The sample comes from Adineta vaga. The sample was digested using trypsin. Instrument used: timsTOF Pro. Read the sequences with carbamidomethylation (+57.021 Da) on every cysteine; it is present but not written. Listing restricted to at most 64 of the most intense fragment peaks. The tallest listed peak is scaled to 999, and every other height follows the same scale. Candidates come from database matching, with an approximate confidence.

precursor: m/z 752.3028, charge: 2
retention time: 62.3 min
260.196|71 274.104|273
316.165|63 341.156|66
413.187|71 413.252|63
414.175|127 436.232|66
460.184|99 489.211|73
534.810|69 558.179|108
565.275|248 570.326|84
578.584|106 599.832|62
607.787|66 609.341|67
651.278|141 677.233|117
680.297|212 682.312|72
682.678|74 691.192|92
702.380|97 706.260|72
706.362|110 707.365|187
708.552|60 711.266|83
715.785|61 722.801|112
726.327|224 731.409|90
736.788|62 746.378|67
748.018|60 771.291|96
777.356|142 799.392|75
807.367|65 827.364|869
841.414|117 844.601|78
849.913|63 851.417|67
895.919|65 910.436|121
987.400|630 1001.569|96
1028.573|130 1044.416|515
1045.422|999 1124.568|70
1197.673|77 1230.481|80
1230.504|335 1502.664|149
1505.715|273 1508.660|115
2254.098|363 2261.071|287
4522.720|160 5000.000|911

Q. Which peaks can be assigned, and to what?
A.
m/z 436.23: y3 +FNR
m/z 565.28: y4 +E
m/z 680.30: y5 +D
m/z 827.36: y6 +F
m/z 987.40: y7 +C
m/z 1044.42: y8 +G
m/z 1230.50: y9 +W
m/z 651.28: y10++ +A
m/z 274.10: b3 +SDA
m/z 460.18: b4 +W
m/z 677.23: b6 +GC

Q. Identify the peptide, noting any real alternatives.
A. SDAWGCFDEFNR (prob. 0.99)

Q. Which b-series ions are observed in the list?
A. b3, b4 and b6.